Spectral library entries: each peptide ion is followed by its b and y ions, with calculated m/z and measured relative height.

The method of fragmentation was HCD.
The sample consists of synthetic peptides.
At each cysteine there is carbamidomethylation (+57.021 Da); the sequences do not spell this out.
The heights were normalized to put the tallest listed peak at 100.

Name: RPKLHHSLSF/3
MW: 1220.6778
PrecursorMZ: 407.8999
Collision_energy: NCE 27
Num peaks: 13
166.086 99 y(1)
253.118 49 y(2)
254.161 3 b(2)
316.703 4 b(5)^2+
382.256 3 b(3)
385.233 28 b(6)^2+
428.749 46 b(7)^2+
485.291 76 b(8)^2+
495.340 2 b(4)
528.807 100 b(9)^2+
590.293 2 y(5)
632.399 9 b(5)
769.458 3 b(6)

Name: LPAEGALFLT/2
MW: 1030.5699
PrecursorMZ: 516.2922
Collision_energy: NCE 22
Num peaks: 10
120.066 63 y(1)
211.144 2 b(2)
233.150 21 y(2)
380.218 2 y(3)
411.224 2 b(4)
468.245 1 b(5)
539.282 5 b(6)
652.366 24 b(7)
799.435 100 b(8)
912.519 41 b(9)

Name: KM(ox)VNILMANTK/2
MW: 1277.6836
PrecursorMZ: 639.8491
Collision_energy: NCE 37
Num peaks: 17
147.113 83 y(1)
248.160 100 y(2)
276.138 38 b(2)
358.212 17 b(6)^2+
362.203 76 y(3)
375.206 17 b(3)
433.241 100 y(4)
564.281 100 y(5)
602.333 34 b(5)
677.365 90 y(6)
715.417 34 b(6)
790.449 38 y(7)
846.458 17 b(7)
904.492 72 y(8)
917.495 17 b(8)
1003.560 65 y(9)
1150.596 17 y(10)

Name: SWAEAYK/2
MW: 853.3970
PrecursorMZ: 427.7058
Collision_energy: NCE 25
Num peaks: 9
147.113 4 y(1)
274.119 33 b(2)
310.176 7 y(2)
345.156 2 b(3)
381.213 8 y(3)
384.190 5 y(6)^2+
510.256 9 y(4)
581.293 100 y(5)
767.372 4 y(6)

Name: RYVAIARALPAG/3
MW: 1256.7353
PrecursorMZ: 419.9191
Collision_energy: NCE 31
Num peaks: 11
244.129 7 y(3)
320.172 2 b(2)
415.753 18 b(7)^2+
419.240 6 b(3)
451.272 41 b(8)^2+
490.277 10 b(4)
507.814 100 b(9)^2+
556.340 2 b(10)^2+
591.859 10 b(11)^2+
603.361 1 b(5)
655.389 2 y(7)

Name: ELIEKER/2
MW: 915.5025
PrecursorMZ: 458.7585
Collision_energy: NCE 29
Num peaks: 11
175.119 45 y(1)
243.134 39 b(2)
281.153 4 y(4)^2+
304.162 30 y(2)
337.695 38 y(5)^2+
356.218 2 b(3)
394.237 24 y(6)^2+
432.257 46 y(3)
561.299 100 y(4)
674.383 87 y(5)
787.467 5 y(6)

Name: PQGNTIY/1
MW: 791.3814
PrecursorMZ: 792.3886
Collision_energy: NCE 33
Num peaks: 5
226.119 100 b(2)
283.140 40 b(3)
397.183 73 b(4)
498.231 28 b(5)
611.315 28 b(6)

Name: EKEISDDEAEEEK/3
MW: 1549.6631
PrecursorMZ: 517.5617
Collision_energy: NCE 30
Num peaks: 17
147.113 9 y(1)
258.145 14 b(2)
276.155 23 y(2)
303.142 12 y(5)^2+
387.187 23 b(3)
405.198 16 y(3)
409.182 4 b(7)^2+
500.271 8 b(4)
534.241 53 y(4)
587.304 4 b(5)
605.278 100 y(5)
702.330 4 b(6)
734.320 23 y(6)
817.357 17 b(7)
849.347 17 y(7)
946.400 5 b(8)
964.374 5 y(8)

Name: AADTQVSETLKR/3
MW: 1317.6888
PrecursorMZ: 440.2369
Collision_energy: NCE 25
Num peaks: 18
143.081 29 b(2)
175.119 4 y(1)
258.108 6 b(3)
259.176 1 y(4)^2+
303.214 2 y(2)
359.156 2 b(4)
367.214 6 y(6)^2+
416.298 2 y(3)
416.748 13 y(7)^2+
480.777 13 y(8)^2+
517.346 4 y(4)
531.301 30 y(9)^2+
588.815 100 y(10)^2+
624.333 29 y(11)^2+
646.388 4 y(5)
733.420 19 y(6)
832.489 10 y(7)
960.547 2 y(8)